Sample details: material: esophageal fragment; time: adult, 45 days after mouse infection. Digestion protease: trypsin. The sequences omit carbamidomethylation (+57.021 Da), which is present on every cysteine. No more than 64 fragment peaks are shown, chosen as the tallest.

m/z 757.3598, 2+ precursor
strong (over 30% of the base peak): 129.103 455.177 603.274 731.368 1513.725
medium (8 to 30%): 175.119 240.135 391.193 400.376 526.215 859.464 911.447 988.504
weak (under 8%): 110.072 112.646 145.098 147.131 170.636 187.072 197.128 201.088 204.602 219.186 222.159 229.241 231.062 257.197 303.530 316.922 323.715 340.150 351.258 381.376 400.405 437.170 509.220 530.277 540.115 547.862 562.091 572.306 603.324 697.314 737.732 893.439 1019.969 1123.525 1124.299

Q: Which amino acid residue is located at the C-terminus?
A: That is arginine (R).

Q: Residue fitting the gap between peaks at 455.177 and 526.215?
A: The spacing of 71.038 matches alanine (A), whose residue mass is 71.037.

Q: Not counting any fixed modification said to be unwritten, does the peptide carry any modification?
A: Yes. The peptide carries the following: cyclisation to pyroglutamate on the N-terminus.

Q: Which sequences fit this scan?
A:
1) [Gln->pyro-Glu]-QLDDAEKKPDSER | confident, 99%

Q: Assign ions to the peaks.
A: {"y1+": 175.119, "internal DA": 187.072, "a2+": 197.128, "internal AE": 201.088, "internal DD": 231.062, "internal KK": 257.197, "b3+": 340.150, "y3+": 391.193, "b4-H2O+": 437.170, "b4+": 455.177, "b5+": 526.215, "y9++": 530.277, "y5+": 603.274, "y6+": 731.368, "y7+": 859.464, "b8-H2O+": 893.439, "b8+": 911.447, "y8+": 988.504, "b10+": 1123.525}

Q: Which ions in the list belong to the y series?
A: y1, y3, y5, y6, y7, y8 and y9.

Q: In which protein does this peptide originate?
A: Basement membrane-specific heparan sulfate proteoglycan core protein (A0A5K4F322), residues 5394 to 5406 (other genes whose proteins hold it: 1).